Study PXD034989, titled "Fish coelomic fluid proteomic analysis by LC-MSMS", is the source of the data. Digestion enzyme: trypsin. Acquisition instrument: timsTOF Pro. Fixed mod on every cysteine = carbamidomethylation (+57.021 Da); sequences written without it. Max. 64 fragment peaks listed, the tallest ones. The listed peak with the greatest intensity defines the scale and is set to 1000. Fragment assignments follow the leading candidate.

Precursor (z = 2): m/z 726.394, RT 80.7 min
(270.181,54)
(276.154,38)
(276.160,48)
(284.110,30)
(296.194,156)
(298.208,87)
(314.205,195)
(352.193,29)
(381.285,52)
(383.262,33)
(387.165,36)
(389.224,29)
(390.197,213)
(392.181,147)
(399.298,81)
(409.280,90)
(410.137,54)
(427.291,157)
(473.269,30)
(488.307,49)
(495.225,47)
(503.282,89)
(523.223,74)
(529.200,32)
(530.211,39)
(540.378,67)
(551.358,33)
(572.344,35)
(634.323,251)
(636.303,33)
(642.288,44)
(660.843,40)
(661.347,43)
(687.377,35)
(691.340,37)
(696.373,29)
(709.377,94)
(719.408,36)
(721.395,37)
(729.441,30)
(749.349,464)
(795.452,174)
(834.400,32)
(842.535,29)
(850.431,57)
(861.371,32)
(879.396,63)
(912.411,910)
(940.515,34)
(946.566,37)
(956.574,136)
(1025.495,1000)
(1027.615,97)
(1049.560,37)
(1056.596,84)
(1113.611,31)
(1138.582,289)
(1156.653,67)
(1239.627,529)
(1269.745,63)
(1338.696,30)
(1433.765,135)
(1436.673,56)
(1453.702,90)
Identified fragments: 276.15 y2, 296.19 b3-H2O, 314.21 b3, 390.20 y3, 392.18 internal-LYD, 399.30 a4, 409.28 b4-H2O, 410.14 internal-YDM, 427.29 b4, 503.28 y4, 523.22 internal-LYDM, 540.38 b5, 634.32 y5, 660.84 y11-H2O++, 661.35 y11-H2O++ M+1, 749.35 y6, 912.41 y7, 1025.50 y8, 1138.58 y9, 1239.63 y10, 1338.70 y11
Putative IDs:
1. IVTILYDMINEK | 0.99
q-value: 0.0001